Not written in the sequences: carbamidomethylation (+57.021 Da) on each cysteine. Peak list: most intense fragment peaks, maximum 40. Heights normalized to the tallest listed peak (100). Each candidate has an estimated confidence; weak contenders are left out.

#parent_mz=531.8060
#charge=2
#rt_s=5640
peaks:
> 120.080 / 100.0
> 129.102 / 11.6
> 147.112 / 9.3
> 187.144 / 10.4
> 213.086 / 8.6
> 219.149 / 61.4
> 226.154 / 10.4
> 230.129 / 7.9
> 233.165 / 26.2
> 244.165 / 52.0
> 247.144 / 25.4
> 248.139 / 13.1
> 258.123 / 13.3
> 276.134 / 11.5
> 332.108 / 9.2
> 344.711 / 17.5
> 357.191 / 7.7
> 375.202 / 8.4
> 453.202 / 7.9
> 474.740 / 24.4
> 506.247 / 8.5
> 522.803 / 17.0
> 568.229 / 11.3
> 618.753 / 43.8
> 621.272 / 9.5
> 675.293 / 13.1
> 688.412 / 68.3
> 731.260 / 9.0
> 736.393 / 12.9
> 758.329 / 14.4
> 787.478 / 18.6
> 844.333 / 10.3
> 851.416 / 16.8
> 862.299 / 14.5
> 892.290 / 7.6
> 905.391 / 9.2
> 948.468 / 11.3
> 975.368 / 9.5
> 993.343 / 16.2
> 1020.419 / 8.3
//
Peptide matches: {"QFVPFGLVR": "90%"}
Molecular formula: C52H79N13O11
Theoretical neutral mass: 1061.6022 Da
Mass error: -4.5 ppm
Bonds covered: 2 of 8
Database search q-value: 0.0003
Protein match: NADPH:adrenodoxin oxidoreductase, mitochondrial (Fdxr, A0A8C2LAK7)
Protein positions: 73-81
Taxon: Cricetulus griseus
Precursor neutral mass: 1061.597 Da
Order not shown by the fragments: Q1-F2, P4-R9
Explained peaks:
ion	m/z
imm F	120.080
y6	688.412
y7	787.478
y6++	344.711
parent-H2O++	522.803
b2-H2O	258.123
a2	248.139
b2	276.134
b3	375.202
b3-H2O	357.191
Likely co-fragmented peptide: VFITDDFHDMMPK, 3+, precursor 532.58. Ions: y1 147.112, y2 244.165, b2 247.144, y4 506.247, y5 621.272, y6 758.329, y8 1020.419

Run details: The sample was taken from Cricetulus griseus. Sample conditions: strain: CHO-K1 (monoclonal antibody producing); material: cells; medium: SFM-II; treatment: temperature shift to 31 °C. The peptides come from proteins digested with trypsin. Mass spectrometer: Orbitrap Eclipse. Fragmentation method: HCD.